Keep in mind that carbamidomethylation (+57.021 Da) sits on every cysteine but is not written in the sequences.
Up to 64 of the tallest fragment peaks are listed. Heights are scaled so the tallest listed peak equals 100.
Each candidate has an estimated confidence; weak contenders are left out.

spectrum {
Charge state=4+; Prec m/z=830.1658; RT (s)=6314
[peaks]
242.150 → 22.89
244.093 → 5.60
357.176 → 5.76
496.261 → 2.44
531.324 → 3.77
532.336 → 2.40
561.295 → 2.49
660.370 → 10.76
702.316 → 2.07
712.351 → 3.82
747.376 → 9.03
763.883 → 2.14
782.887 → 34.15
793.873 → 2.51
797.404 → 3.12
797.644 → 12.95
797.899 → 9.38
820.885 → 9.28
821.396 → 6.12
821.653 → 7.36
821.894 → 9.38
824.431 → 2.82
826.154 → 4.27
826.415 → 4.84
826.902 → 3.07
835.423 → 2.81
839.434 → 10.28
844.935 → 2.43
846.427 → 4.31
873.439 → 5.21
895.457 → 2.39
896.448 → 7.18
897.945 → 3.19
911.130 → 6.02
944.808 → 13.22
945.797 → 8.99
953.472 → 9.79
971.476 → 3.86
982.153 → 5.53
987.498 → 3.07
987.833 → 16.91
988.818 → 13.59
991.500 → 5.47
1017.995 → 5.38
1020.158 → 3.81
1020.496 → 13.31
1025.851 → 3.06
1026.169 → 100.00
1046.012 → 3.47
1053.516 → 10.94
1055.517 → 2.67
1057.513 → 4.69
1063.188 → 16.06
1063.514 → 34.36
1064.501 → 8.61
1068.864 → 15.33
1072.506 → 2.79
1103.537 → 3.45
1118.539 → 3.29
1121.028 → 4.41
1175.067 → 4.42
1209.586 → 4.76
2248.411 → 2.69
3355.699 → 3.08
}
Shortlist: {"LQDETNLRLEAENNLAAYRQEADEATLAR": "very strong, 99%"}
Calculated mass: 3316.6284 Da | Mass error: +1.7 ppm | Intensity explained: 55% | Cleavages seen: 17 of 28 | Protein: Glial fibrillary acidic protein (Gfap, P03995) | Measured neutral mass: 3316.634 Da | Residues whose order the peaks leave open: N6-L7, R8-E10, A17-R19, Q20-E21, A22-D23, A25-R29
Explained peaks:
y5 531.324
y6 660.370
y8 846.427
y10 1103.537
y13(2+) 747.376
y14(2+) 782.887
y15(2+) 839.434
y16(2+) 896.448
y17(2+) 953.472
y18(2+) 1017.995
y19(2+) 1053.516
y22(3+) 835.423
y24(3+) 911.130
y25(3+) 944.808
y26(3+) 987.833
y27(3+) 1026.169
y28(3+) 1068.864
b2 242.150
b3 357.176
b13(2+) 763.883
b14(2+) 820.885
int(QD) 244.093

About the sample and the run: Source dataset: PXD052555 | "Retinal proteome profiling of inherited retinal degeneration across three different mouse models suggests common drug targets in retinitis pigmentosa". Origin (species): Mus musculus. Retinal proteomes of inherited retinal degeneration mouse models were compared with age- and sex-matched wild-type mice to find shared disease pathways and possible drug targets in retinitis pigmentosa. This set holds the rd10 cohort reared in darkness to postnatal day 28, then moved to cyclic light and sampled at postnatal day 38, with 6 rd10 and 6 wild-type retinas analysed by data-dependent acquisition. Conditions of this sample: material: retina; genotype: Pde6b rd10 homozygous; health: retinitis pigmentosa model; time: postnatal day 38; setting: dark rearing to postnatal day 28, then cyclic light rearing for 9 days; sex: male. Protein cleavage by trypsin. MS2 spectra: HCD, acquired on Q Exactive.